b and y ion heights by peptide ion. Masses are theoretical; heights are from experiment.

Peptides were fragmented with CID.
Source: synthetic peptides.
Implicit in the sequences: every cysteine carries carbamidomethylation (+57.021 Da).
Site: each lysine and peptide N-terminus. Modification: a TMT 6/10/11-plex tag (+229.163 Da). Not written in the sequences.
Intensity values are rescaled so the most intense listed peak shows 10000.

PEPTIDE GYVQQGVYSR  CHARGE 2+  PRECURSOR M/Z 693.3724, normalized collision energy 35
262.151 [700] (y2)
287.192 [2700] (b1)
425.214 [1801] (y3)
450.255 [7202] (b2)
524.283 [600] (y4)
549.323 [7402] (b3)
550.280 [2700] (y9²⁺)
581.304 [3301] (y5)
677.382 [6201] (b4)
709.363 [2200] (y6)
805.441 [3899] (b5)
837.421 [5200] (y7)
862.462 [6699] (b6)
936.490 [5000] (y8)
961.530 [10000] (b7)
1099.553 [2000] (y9)
1124.594 [2800] (b8)
1211.626 [2900] (b9)

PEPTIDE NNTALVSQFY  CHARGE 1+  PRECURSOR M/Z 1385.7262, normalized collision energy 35
458.256 [600] (b2)
559.304 [1600] (b3)
630.341 [3899] (b4)
743.425 [7300] (b5)
842.493 [10000] (b6)
928.477 [400] (y8)
929.525 [2800] (b7)
1057.584 [5000] (b8)
1204.652 [6401] (b9)

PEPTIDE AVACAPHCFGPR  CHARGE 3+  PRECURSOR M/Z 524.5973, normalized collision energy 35
175.119 [800] (y1)
272.172 [400] (y2)
301.207 [600] (b1)
329.193 [1300] (y3)
387.179 [3701] (y6²⁺)
400.276 [2100] (b2)
435.706 [10000] (y7²⁺)
468.750 [3501] (b7²⁺)
471.313 [3301] (b3)
476.262 [3501] (y4)
548.765 [2100] (b8²⁺)
551.240 [500] (y9²⁺)
586.758 [300] (y10²⁺)
622.299 [1600] (b9²⁺)
631.344 [5400] (b4)
636.292 [9102] (y5)
650.810 [2900] (b10²⁺)
699.336 [500] (b11²⁺)
702.381 [9399] (b5)
773.351 [3799] (y6)
799.433 [300] (b6)
870.404 [6001] (y7)
936.492 [200] (b7)
941.441 [600] (y8)
1101.472 [200] (y9)

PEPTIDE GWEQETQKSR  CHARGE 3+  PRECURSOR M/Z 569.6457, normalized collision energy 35
175.119 [400] (y1)
262.151 [400] (y2)
287.192 [900] (b1)
310.208 [300] (y3²⁺)
374.237 [500] (y4²⁺)
424.761 [10000] (y5²⁺)
473.271 [2300] (b2)
489.283 [1000] (y6²⁺)
553.312 [8901] (y7²⁺)
602.314 [7598] (b3)
617.833 [1500] (y8²⁺)
619.409 [800] (y3)
710.873 [1700] (y9²⁺)
723.393 [1600] (b8²⁺)
730.372 [3201] (b4)
747.467 [400] (y4)
766.909 [8301] (b9²⁺)
848.515 [500] (y5)
859.415 [4199] (b5)
960.462 [500] (b6)
977.558 [200] (y6)
1088.521 [200] (b7)
1105.616 [300] (y7)

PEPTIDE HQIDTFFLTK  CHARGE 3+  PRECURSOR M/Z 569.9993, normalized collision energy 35
295.707 [200] (y3²⁺)
362.203 [400] (b4²⁺)
369.242 [300] (y4²⁺)
376.276 [4500] (y1)
412.727 [1100] (b5²⁺)
442.776 [100] (y5²⁺)
477.323 [10000] (y2)
486.261 [4299] (b6²⁺)
550.813 [700] (y7²⁺)
559.795 [4700] (b7²⁺)
590.407 [3101] (y3)
607.355 [400] (y8²⁺)
608.372 [300] (b3)
616.337 [9302] (b8²⁺)
666.861 [5298] (b9²⁺)
723.399 [200] (b4)
737.476 [1801] (y4)
824.446 [300] (b5)
884.544 [100] (y5)
971.515 [900] (b6)
1118.583 [300] (b7)

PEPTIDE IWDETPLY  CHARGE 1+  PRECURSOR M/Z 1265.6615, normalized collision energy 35
392.218 [100] (y3)
529.334 [700] (b2)
644.361 [5498] (b3)
773.403 [5098] (b4)
874.451 [10000] (b5)
923.415 [500] (y7)
971.504 [500] (b6)
1084.588 [4299] (b7)

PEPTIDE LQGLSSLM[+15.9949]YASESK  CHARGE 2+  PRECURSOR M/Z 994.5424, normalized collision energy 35
376.276 [10000] (y1)
463.308 [10000] (y2)
471.313 [5000] (b2)
641.418 [5000] (b4)
679.382 [10000] (y4)
728.450 [5000] (b5)
750.419 [5000] (y5)
913.483 [5000] (y6)
928.567 [10000] (b7)
1060.518 [5000] (y7)
1347.666 [5000] (y10)
1612.809 [10000] (b13)

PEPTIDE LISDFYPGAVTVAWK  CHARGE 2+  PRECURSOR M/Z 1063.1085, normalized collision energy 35
343.254 [600] (b1)
376.276 [700] (y1)
456.338 [900] (b2)
543.370 [400] (b3)
562.355 [1600] (y2)
633.392 [2200] (y3)
658.397 [5801] (b4)
732.461 [700] (y4)
805.466 [3899] (b5)
833.508 [1700] (y5)
932.577 [900] (y6)
968.529 [7300] (b6)
1003.614 [500] (y7)
1122.603 [400] (b8)
1157.688 [10000] (y9)
1193.640 [1000] (b9)
1292.709 [1200] (b10)
1320.751 [2200] (y10)
1393.756 [500] (b11)
1467.820 [3701] (y11)
1492.825 [600] (b12)
1563.862 [1100] (b13)
1582.847 [600] (y12)
1669.879 [1400] (y13)
1749.941 [400] (b14)
1782.963 [800] (y14)

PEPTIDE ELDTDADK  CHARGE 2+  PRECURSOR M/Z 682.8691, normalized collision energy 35
359.213 [2800] (b1)
376.276 [10000] (y1)
472.297 [1500] (b2)
491.303 [700] (y2)
562.340 [8198] (y3)
587.324 [10000] (b3)
688.371 [400] (b4)
778.414 [7202] (y5)
803.398 [9199] (b5)
874.436 [700] (b6)
893.441 [2000] (y6)
989.462 [8101] (b7)
1006.525 [2100] (y7)

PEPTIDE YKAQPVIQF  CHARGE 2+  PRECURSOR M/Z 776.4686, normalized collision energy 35
294.145 [300] (y2)
393.234 [200] (b1)
407.229 [200] (y3)
475.297 [3501] (b4²⁺)
523.824 [1000] (b5²⁺)
573.358 [10000] (b6²⁺)
603.350 [1400] (y5)
629.900 [9902] (b7²⁺)
693.929 [9702] (b8²⁺)
731.409 [200] (y6)
750.491 [400] (b2)
821.529 [700] (b3)
949.587 [4299] (b4)
1145.708 [1500] (b6)
1159.704 [200] (y8)
1258.792 [2000] (b7)